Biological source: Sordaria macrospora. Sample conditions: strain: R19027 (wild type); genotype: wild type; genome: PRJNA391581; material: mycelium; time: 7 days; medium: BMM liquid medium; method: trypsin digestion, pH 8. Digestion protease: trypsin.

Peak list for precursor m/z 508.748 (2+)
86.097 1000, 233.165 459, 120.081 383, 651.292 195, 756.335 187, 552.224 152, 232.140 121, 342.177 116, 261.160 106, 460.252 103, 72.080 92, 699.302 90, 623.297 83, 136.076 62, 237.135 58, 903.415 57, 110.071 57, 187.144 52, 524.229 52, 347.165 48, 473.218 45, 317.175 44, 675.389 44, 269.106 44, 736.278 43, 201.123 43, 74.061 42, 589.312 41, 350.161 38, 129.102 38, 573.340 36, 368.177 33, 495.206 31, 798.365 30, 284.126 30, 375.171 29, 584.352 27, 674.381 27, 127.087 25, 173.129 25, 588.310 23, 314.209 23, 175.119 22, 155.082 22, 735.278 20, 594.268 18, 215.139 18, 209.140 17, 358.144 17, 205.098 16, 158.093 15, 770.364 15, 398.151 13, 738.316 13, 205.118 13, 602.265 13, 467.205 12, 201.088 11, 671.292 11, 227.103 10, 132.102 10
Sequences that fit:
1) IFGPEMHVS, confident
PTMs: none | Calculated mass: 1015.4797 Da | Matched intensity: 66% | Backbone bonds with an ion: 7 of 8 | Organism: Sordaria macrospora | Observed mass: 1015.481 Da
Fragment matches: 86.097 is Imm-L/I, 233.165 is a2+, 120.081 is Imm-F, 756.335 is y7+, 342.177 is y3+, 261.160 is b2+, 72.080 is Imm-V, 699.302 is y6+, 237.135 is int. HV, 903.415 is y8+, 110.071 is Imm-H, 473.218 is y4+, 269.106 is int. MH, 350.161 is y6++, 368.177 is int. MHV, 284.126 is int. GPE, 127.087 is int. GP-CO, 155.082 is int. GP, 594.268 is int. PEMHV, 209.140 is int. HV-CO, 358.144 is int. PEM, 205.098 is int. FG, 398.151 is int. EMH, 738.316 is y7-H2O+, 205.118 is y2+, 602.265 is y5+, 227.103 is int. PE